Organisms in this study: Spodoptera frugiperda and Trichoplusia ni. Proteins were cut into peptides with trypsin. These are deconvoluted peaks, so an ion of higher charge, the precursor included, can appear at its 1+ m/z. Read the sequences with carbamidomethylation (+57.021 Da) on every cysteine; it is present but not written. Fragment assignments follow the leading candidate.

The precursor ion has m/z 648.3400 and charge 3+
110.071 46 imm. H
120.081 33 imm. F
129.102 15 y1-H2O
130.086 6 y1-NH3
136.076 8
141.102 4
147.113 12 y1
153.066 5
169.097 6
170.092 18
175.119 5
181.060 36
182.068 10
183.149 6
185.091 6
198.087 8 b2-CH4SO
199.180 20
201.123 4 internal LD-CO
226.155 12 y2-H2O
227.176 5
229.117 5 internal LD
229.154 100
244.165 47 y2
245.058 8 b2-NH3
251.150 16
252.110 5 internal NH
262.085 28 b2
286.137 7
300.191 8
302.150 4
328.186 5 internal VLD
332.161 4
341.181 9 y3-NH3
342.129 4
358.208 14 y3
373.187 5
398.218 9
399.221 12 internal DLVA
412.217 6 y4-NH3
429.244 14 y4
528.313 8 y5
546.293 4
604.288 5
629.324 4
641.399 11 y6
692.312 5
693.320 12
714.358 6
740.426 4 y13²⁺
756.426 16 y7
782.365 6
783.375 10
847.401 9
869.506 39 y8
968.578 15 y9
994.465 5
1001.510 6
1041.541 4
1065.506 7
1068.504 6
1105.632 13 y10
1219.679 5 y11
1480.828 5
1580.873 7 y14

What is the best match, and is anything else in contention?
NM[Oxidation]TTFLNHVLDLVANPK
Conf.: 0.99